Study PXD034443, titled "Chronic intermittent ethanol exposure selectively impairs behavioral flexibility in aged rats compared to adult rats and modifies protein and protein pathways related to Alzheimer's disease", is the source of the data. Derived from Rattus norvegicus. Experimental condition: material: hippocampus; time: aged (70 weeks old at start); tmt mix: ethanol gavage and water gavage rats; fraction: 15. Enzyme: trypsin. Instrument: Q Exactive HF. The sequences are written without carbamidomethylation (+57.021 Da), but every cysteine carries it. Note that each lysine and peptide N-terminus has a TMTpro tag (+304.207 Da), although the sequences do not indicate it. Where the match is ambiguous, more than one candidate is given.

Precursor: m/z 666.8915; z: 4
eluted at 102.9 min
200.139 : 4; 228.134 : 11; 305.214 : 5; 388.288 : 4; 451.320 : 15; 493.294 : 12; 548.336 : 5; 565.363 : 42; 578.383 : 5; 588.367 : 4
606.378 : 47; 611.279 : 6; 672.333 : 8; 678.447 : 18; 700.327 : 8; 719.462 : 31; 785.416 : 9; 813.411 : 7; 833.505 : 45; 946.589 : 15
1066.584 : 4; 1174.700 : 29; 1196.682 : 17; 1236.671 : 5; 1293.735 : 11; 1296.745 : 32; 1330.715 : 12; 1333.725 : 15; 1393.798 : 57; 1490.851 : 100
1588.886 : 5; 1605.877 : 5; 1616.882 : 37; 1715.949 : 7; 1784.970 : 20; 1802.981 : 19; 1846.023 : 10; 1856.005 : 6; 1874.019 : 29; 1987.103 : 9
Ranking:
- STIINLLDPPPEVSALINK with a sodium ion in place of a proton (+21.982 Da) (unlocalised) (confidence 0.90)
Observed mass: 2663.537 Da
Identified fragments: IN-CO internal at 200.14, IN internal at 228.13, cleaved tag at 305.21, y1 at 451.32, b2 at 493.29, y2-NH3 at 548.34, y2 at 565.36, a3 at 578.38, b3-H2O at 588.37, b3 at 606.38, y3 at 678.45, b4 at 719.46, b5 at 833.51, b6 at 946.59, b8 at 1174.70, y9 at 1296.75, y10 at 1393.80, y11 at 1490.85, a12 at 1588.89, y12 at 1605.88, b12 at 1616.88, b13 at 1715.95, b14-H2O at 1784.97, b14 at 1802.98, a15 at 1846.02, b15-H2O at 1856.01, b15 at 1874.02, b16 at 1987.10